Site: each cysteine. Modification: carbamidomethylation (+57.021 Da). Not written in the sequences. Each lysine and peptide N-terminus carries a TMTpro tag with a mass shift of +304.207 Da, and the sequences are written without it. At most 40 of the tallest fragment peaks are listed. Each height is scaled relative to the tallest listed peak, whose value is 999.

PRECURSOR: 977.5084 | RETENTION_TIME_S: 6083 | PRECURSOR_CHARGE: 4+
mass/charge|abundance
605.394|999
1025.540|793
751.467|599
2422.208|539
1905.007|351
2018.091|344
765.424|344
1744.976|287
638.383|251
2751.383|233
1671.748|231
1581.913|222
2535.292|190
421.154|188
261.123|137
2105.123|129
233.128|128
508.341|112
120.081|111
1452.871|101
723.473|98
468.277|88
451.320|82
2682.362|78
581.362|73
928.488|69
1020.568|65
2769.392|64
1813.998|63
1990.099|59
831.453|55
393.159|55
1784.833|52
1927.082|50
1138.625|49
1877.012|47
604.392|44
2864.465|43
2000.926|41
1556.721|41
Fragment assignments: y1 (451.320); y2 (508.341); y3 (605.394); y4 (765.424); y5 (928.488); y6 (1025.540); y7 (1138.625); b1 (468.277); b2 (581.362); b3 (638.383); b4 (751.467); b7 (1020.568); b8 (1452.871); b9 (1581.913); b10 (1744.976); b11 (1905.007); b12 (2018.091); b13 (2105.123); b16 (2422.208); b17 (2535.292); b18 (2682.362); b19 (2769.392); b19-H2O (2751.383); b20-H2O (2864.465); a4 (723.473); a11 (1877.012); a12 (1990.099); internal PY-CO (233.128); internal PY (261.123); internal PYC (421.154); internal PGDKE (831.453); imm. F (120.081)
Ranked matches:
#1 YLGIPGDKEYCISSDDLFSLPYCPGK - 99%
Theoretical neutral mass: 3906.0041 Da | Precursor error: +0.1 ppm | Explained intensity: 92% | Bonds covered: 21 of 25 | Organism: Rattus norvegicus | Measured neutral mass: 3906.004 Da | Stretches of unproven order: P5-D7, S14-D16

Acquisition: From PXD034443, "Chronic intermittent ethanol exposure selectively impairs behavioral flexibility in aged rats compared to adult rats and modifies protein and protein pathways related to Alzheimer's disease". The material is from Rattus norvegicus. Recorded for this sample: material: hippocampus; time: young adult (8 weeks old at start); tmt mix: ethanol gavage and water gavage rats; fraction: 9. The digest was prepared with trypsin. Instrument of acquisition: Q Exactive HF.